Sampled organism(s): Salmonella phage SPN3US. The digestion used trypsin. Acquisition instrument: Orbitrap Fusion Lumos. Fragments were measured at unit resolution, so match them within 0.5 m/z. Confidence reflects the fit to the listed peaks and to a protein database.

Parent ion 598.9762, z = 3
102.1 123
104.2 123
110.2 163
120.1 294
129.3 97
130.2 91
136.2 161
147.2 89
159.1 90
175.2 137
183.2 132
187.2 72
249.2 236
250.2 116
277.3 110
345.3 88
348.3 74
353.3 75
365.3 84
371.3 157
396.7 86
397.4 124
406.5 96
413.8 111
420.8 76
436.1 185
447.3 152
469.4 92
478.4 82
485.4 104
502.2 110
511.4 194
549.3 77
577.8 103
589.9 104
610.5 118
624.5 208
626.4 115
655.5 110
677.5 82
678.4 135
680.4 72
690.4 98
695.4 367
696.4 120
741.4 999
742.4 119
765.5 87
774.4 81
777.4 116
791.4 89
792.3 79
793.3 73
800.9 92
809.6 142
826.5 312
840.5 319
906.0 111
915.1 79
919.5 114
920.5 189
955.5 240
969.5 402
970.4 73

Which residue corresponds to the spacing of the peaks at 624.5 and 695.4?
The interval measures 70.9 and matches alanine (A), residue mass 71.0.

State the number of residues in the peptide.
16 residues in total.

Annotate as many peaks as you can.
147.2 y1, 397.4 y3, 624.5 y5, 695.4 y6, 348.3 y6 2+, 826.5 y7, 413.8 y7 2+, 955.5 y8, 478.4 y8 2+, 353.3 b3, 626.4 b6, 741.4 b7, 371.3 b7 2+, 840.5 b8, 420.8 b8 2+, 969.5 b9, 485.4 b9 2+, 677.5 y6-H2O, 511.4 y4 or b5, 678.4 y12 2+ or y6-NH3, 104.2 imm(M), 110.2 imm(H), 696.4 y6 isotope, 742.4 b7 isotope, 970.4 b9 isotope

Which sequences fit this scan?
RPVSADDVEMALNHIK
P(correct): 99%